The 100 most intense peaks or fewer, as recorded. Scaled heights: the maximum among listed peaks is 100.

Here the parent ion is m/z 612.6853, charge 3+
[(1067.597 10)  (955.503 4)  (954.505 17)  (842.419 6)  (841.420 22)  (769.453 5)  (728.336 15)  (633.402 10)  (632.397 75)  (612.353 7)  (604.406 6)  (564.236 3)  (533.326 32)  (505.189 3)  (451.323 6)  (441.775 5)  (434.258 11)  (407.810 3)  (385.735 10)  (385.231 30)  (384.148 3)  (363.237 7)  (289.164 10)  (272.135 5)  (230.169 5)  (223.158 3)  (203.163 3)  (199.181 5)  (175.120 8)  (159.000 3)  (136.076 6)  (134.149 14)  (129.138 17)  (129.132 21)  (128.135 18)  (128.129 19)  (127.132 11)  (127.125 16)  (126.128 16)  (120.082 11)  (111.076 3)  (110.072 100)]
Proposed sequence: [TMTpro]-EVVHLILFYENR (0.99)
Modifications: a TMTpro tag on the N-terminus
Monoisotopic mass: 1835.0266 Da
Backbone bonds with an ion: 9 of 11
Organism: Mus musculus
Precursor neutral mass: 1835.034 Da
Order not fixed by the main ion series: F8-E10
Peak identities: {"110.072": "immonium H", "111.076": "immonium H iso1", "120.082": "immonium F", "126.128": "reporter ion", "127.125": "reporter ion", "127.132": "reporter ion", "128.129": "reporter ion", "128.135": "reporter ion", "129.132": "reporter ion", "129.138": "reporter ion", "134.149": "reporter ion", "136.076": "immonium Y", "175.120": "y1", "272.135": "y2-17", "289.164": "y2", "385.231": "b4^2", "385.735": "b4^2 iso1", "434.258": "b1", "441.775": "b5^2", "533.326": "b2", "564.236": "y4-17", "604.406": "a3", "632.397": "b3", "633.402": "b3 iso1", "728.336": "y5", "769.453": "b4", "841.420": "y6", "842.419": "y6 iso1", "954.505": "y7", "955.503": "y7 iso1", "1067.597": "y8"}

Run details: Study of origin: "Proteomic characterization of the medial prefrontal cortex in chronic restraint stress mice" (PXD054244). Taxonomy: Mus musculus. Sample conditions: material: medial prefrontal cortex. The proteins underwent trypsin digestion. For these measurements the instrument was Orbitrap Fusion Lumos.